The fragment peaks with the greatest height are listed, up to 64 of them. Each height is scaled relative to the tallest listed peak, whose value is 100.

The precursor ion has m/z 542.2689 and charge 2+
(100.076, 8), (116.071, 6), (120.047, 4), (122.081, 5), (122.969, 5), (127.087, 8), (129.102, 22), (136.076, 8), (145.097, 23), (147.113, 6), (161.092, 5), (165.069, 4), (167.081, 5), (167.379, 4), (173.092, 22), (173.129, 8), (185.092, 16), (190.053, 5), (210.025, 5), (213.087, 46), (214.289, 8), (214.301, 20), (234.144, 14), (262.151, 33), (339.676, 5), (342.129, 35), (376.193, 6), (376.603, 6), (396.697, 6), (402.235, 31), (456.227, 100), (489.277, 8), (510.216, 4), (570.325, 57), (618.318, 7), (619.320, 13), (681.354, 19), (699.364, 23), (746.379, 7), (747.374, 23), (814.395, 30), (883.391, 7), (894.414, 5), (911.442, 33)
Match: ATPDEPAPASK (confident, 99%)
Modified residues: none | Monoisotopic mass: 1082.5244 Da | Matched intensity: 68% | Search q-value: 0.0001 | Species: Mus musculus | Neutral mass: 1082.523 Da | Residues the ladder does not order: A1-T2, P6-A7, P8-A9
Labelled peaks: 129.102: y1-H2O, 145.097: a2, 147.113: y1, 173.092: b2, 185.092: internal-PD-CO, 213.087: internal-PD, 234.144: y2, 342.129: internal-PDE, 402.235: y4, 456.227: y9²⁺, 510.216: internal-PDEPA, 570.325: y6, 681.354: y7-H2O, 699.364: y7, 814.395: y8, 894.414: y9-NH3, 911.442: y9
Likely co-fragmented peptide: STM[Oxidation]QELNSR (2+, m/z 541.25): 262.151: y2, 376.193: y3, 489.277: y4, 618.318: y5, 746.379: y6

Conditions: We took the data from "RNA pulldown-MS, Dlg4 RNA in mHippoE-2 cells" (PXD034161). The origin of the sample is Mus musculus. Experimental condition: strain: mHippoE-2; material: hippocampal cell line lysate; extract: RNA pulldown, streptavidin-agarose, biotin elution. The protein sample was treated with trypsin for digestion. The mass spectrometer was Q Exactive HF.